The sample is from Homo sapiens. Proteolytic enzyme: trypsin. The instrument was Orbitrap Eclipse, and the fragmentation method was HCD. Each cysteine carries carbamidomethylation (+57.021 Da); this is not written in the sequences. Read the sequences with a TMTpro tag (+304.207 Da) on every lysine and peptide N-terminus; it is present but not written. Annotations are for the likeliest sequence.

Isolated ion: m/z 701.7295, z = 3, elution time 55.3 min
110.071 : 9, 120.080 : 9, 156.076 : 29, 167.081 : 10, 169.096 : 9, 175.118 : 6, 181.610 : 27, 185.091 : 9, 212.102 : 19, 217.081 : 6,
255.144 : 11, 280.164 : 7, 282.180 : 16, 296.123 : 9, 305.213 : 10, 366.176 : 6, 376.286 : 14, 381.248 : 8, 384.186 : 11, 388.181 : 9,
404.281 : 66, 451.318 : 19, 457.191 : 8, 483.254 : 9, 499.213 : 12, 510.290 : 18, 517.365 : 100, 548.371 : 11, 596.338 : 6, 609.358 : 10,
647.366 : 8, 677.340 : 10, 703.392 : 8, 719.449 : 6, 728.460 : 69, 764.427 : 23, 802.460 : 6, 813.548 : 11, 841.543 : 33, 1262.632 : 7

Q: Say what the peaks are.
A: y1 156.076; y2 255.144; y3 384.186; y4 483.254; y5 596.338; y7 764.427; y12 1262.632; b1 404.281; b2 517.365; b4 728.460; b5 841.543; y3-H2O 366.176; a1 376.286; a5 813.548; int PS-H2O 167.081; int PA 169.096; int PS 185.091; int PN 212.102; int SE 217.081; int PAL 282.180; int PALV 381.248; int PSEGQ 499.213; int PALVE 510.290; int PALVEV 609.358; H immonium 110.071; intact tag 305.213

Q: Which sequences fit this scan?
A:
- VIPNLPSEGQPALVEVH - 99%

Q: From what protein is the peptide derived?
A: Protein transport protein Sec16A (SEC16A, O15027), residues 1463 to 1479.

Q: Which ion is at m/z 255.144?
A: The peak at m/z 255.144 is the ion y2, which here means the last 2 residues (VH), charge 1+.

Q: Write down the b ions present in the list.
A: b1, b2, b4 and b5.

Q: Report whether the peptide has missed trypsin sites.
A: No.